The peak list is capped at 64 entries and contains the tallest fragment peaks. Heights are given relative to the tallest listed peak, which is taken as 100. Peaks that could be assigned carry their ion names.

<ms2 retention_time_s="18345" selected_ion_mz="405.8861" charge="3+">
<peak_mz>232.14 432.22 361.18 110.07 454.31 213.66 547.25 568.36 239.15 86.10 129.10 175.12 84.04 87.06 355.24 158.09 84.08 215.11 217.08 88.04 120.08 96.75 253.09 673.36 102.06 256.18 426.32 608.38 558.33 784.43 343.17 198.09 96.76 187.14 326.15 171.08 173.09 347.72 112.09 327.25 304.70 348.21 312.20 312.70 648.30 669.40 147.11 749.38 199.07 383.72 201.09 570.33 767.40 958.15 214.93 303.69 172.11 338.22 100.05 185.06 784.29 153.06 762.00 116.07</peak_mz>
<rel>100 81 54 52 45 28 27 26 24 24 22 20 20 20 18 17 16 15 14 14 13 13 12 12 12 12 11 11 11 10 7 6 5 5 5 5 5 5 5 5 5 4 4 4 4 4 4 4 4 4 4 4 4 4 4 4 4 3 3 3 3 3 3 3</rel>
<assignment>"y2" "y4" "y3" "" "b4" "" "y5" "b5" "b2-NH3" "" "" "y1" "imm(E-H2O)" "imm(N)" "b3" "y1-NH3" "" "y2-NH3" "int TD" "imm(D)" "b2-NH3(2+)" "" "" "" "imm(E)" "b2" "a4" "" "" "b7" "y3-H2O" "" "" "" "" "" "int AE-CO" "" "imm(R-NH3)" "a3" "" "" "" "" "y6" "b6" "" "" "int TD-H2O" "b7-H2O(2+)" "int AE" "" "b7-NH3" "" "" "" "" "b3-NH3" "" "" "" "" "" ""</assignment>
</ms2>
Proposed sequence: VRVVNTDAEGR
Estimated probability: 0.99
Modified residues: none; Calculated mass: 1214.6367 Da; Intensity explained: 67%

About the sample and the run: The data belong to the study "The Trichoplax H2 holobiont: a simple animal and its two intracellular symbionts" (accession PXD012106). Species sampled: Trichoplax sp. H2. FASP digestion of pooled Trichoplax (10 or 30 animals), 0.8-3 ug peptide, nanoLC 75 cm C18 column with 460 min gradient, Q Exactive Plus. Sample conditions: material: whole animals. Protein digestion was performed with trypsin. MS2 fragmentation method: HCD.